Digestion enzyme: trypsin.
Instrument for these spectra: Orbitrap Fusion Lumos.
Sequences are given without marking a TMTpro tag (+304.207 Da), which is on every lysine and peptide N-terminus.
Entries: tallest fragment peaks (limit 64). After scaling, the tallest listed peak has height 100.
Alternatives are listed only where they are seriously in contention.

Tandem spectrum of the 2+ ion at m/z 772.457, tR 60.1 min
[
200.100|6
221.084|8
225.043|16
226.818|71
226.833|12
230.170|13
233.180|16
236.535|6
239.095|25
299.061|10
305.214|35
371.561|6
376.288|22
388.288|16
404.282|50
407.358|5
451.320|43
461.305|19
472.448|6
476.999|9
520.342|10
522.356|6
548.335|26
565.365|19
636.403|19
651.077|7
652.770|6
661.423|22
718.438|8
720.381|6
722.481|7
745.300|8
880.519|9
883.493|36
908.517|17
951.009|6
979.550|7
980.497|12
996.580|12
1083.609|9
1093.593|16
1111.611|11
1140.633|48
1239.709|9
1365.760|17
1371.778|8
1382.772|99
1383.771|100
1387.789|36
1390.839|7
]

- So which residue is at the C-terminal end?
  K, lysine.

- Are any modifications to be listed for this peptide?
  Yes; oxidation to kynurenine on W6.

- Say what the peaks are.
  cleaved tag 305.214; a1 376.288; b1 404.282; y1 451.320; b2 461.305; a3 520.342; b3 548.335; y2 565.365; y3 636.403; b4 661.423; b5 718.438; a6 880.519; y5 883.493; b6 908.517; b7 979.550; y6 996.580; y7 1083.609; b8 1093.593; y8 1140.633

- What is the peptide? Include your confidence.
  VGSLGW(kyn)ANK
Confidence: fairly confident, 90%